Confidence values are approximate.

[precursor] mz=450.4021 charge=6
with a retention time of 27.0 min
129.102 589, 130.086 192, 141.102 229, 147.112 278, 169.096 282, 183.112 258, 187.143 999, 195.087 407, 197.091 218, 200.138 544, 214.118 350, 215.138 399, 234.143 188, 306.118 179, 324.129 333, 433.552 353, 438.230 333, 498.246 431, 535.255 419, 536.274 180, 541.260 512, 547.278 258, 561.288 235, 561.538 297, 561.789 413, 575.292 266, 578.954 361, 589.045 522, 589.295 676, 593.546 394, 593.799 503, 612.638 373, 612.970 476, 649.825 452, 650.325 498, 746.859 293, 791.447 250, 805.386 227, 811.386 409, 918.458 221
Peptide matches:
* VNLEGHVLTIEGHHEVKTEHGFSK, 99%
Mass error: +0.7 ppm
Matched intensity: 63%
Bonds covered: 12 of 23
Interpreted peaks: 129.102 y1-H2O; 130.086 y1-NH3; 147.112 y1; 187.143 internal-LT-CO; 195.087 internal-GH; 197.091 b2-NH3; 214.118 b2; 215.138 internal-LT; 234.143 y2; 306.118 internal-EGH-H2O; 324.129 internal-EGH; 433.552 y11+++; 438.230 y4; 498.246 y13+++; 541.260 y14+++; 575.292 y5; 578.954 y15+++; 612.638 y16+++; 612.970 y16+++ isotope; 649.825 y11++; 650.325 b6; 746.859 y13++; 805.386 y7; 811.386 y14++; 918.458 y16++

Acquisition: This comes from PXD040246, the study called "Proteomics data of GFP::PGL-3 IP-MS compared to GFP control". Taxonomy: Caenorhabditis elegans. The sample: material: embryos; treatment: heat stress (26 °C); extract: GFP-Trap immunoprecipitation. Digest: trypsin. Acquired on Orbitrap Exploris 480 with HCD.